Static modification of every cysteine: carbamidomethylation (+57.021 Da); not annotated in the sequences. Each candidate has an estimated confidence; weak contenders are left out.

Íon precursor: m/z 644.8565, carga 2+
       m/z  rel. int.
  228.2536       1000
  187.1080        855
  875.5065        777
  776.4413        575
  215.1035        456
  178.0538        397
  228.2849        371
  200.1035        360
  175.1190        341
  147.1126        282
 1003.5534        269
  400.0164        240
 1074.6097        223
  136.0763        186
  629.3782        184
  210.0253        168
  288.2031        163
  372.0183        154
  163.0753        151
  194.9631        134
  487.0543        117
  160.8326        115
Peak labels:
ion	m/z
y1 +R	175.1190
y2 +L	288.2031
y5 +NNI	629.3782
y6 +F	776.4413
y7 +V	875.5065
y8 +Q	1003.5534
y9 +A	1074.6097
b2 +DV	215.1035
a2	187.1080
int. AQ	200.1035
Match: DVAQVFNNILR (confidence 99%)
Modifications: none
Chemical formula: C57H93N17O17
Matched intensity: 56%
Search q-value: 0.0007
Precursor neutral mass: 1287.698 Da
Residues whose order the peaks leave open: D1-V2, N7-I9

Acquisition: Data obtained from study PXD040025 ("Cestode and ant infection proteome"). Taxon: Temnothorax nylanderi. Enzyme: trypsin. Precursors were fragmented using HCD; instrument: Q Exactive HF.